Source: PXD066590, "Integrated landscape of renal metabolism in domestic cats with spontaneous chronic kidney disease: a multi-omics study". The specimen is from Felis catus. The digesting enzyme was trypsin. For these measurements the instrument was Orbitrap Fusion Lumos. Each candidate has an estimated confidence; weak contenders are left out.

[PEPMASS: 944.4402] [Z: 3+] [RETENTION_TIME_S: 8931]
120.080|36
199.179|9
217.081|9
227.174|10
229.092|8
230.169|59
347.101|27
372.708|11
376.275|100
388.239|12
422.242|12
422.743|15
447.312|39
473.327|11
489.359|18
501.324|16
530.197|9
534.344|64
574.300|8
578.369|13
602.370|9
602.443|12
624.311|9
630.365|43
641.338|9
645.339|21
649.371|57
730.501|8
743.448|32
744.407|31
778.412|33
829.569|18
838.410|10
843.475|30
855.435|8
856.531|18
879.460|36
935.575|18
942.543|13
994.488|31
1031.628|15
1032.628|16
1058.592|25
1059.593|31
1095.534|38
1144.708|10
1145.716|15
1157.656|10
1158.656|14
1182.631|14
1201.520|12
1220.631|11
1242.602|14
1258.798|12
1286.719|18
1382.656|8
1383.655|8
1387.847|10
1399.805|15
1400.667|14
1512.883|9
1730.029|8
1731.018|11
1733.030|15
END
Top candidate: LLNNWDVC(cam)ADMVGTFTDTEDSAK(tmt), very high
Mods: carbamidomethylation on C8 and a TMT 6/10/11-plex tag on K23 | Calculated mass: 2830.2993 Da | Precursor mass error: -0.2 ppm | Intensity explained: 51% | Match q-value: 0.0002 | Protein: Retinol binding protein 4 (RBP4, M5AXY1) | Protein positions: 81-103 | Precursor neutral mass: 2830.299 Da
Peaks accounted for: 376.28 y1+ | 447.31 y2+ | 534.34 y3+ | 649.37 y4+ | 778.41 y5+ | 879.46 y6+ | 994.49 y7+ | 1095.53 y8+ | 1242.60 y9+ | 1400.67 y11+ | 227.17 b2+ | 641.34 b5+ | 855.44 b7+ | 1201.52 b10+ | 1382.66 y11-H2O+ | 1383.66 y11-NH3+ | 624.31 b5-NH3+ | 838.41 b7-NH3+ | 199.18 a2+ | 217.08 int(TD) | 229.09 int(NN) | 347.10 int(C(cam)AD) | 530.20 int(NNWD) | 120.08 Imm-F | 230.17 whole tag